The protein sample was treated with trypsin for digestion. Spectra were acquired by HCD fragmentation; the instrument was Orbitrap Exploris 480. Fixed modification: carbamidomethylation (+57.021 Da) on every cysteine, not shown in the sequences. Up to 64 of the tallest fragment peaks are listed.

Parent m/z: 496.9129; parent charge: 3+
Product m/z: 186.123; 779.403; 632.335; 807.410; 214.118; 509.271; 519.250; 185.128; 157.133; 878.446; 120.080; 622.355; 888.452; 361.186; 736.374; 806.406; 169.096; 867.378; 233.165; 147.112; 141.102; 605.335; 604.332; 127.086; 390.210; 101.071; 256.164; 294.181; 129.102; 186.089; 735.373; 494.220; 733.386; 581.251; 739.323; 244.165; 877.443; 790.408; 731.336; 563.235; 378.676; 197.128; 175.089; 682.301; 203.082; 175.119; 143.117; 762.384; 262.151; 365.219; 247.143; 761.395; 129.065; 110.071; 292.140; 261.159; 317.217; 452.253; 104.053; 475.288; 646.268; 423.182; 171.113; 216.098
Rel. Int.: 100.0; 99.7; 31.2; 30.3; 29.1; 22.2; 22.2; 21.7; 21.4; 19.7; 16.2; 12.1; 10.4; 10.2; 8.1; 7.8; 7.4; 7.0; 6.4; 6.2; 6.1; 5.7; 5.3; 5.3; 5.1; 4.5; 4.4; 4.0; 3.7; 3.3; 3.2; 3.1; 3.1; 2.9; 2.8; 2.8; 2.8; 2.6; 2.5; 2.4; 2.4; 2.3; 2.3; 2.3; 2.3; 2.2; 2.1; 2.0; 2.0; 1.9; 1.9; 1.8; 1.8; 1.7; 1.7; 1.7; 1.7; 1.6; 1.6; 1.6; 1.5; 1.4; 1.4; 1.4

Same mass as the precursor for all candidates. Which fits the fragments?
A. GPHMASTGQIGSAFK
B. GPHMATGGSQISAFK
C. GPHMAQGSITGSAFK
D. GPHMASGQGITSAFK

It is A, GPHMASTGQIGSAFK. The matched b and y ions number 14 for A, 8 for B, 9 for C and 9 for D.

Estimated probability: 99%
Fragment matches: 101.071 is immonium Q; 104.053 is immonium M; 110.071 is immonium H; 120.080 is immonium F; 127.086 is a2; 129.102 is y1-H2O; 147.112 is y1; 216.098 is int(GSA); 292.140 is b3; 294.181 is y2; 365.219 is y3; 423.182 is b4; 452.253 is y4; 494.220 is b5; 509.271 is y5; 519.250 is b11++; 563.235 is b6-H2O; 581.251 is b6; 605.335 is y6-NH3; 622.355 is y6; 682.301 is b7; 733.386 is y7-NH3; 739.323 is b8; 790.408 is y8-NH3; 867.378 is b9
Another precursor seems to contribute: IAAMESAGIK (2+, m/z 495.77): 185.128 is b2; 256.164 is b3; 317.217 is y3; 475.288 is y5; 604.332 is y6; 731.336 is b8; 735.373 is y7; 806.406 is y8; 877.443 is y9